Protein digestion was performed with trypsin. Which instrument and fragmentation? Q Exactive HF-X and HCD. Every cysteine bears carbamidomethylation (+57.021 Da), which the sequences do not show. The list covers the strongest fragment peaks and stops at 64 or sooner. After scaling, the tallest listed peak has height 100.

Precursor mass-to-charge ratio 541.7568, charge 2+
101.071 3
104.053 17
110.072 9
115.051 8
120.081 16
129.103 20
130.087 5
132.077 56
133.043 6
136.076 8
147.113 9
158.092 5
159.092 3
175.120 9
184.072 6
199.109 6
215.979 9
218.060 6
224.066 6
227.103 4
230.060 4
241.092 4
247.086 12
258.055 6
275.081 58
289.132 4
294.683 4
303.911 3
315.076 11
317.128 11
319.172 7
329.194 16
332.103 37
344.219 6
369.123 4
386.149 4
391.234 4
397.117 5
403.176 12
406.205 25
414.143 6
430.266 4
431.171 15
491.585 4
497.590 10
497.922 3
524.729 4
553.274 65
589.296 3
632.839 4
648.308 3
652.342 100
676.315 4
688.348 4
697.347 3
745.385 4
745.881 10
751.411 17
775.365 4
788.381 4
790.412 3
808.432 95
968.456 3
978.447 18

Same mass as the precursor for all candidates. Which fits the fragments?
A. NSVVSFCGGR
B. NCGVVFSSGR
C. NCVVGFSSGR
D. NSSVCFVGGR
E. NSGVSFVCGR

B fits best.

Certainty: 99%
Annotation: 120.08: imm F, 133.04: imm C(cam), 158.09: y1-NH3, 175.12: y1, 218.06: int. CG, 247.09: a2, 258.06: b2-NH3, 275.08: b2, 315.08: b3-NH3, 317.13: int. CGV, 319.17: y3, 332.10: b3, 403.18: a4, 406.21: y4, 414.14: b4-NH3, 431.17: b4, 553.27: y5, 652.34: y6, 751.41: y7, 808.43: y8, 968.46: y9